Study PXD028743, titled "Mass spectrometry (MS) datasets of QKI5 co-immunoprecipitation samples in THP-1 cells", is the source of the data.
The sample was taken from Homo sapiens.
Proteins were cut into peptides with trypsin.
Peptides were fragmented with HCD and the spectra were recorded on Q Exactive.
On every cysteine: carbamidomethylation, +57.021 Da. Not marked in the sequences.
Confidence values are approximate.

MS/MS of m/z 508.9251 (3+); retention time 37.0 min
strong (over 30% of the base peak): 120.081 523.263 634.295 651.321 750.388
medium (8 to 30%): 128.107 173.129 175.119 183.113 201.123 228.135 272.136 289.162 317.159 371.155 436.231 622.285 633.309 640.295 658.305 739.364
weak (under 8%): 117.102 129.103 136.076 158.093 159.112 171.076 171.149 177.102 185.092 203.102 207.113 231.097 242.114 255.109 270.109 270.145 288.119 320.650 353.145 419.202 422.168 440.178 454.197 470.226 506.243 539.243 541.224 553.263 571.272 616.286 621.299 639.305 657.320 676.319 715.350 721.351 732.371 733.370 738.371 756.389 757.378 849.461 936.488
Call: VTQ(+0.98)GTTSVVQSFNR
Assignment confidence: 0.95
PTMs: deamidation on Q3
Chemical formula: C64H105N19O24
Precursor error: -3.0 ppm
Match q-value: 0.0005
Observed mass: 1523.753 Da
Order not shown by the fragments: V1-T2, Q3-T6
Interpreted peaks:
imm F 120.081
y1-17 158.093
a2 173.129
y1 175.119
b2-18 183.113
internal-TT-18 185.092
b2 201.123
internal-TT 203.102
internal-VQ 228.135
internal-TQ(+0.98) 231.097
internal-TQ(+0.98)G-18 270.109
y2-17 272.136
internal-TQ(+0.98)G 288.119
y2 289.162
y5-18^2 317.159
y3-17 419.202
y3 436.231
b5-18 470.226
y4 523.263
b6-18 571.272
y5-18 633.309
y5-17 634.295
y5 651.321
b7-18 658.305
b7 676.319
y6-17 733.370
y6 750.388
b8-18 757.378
y7 849.461
y8 936.488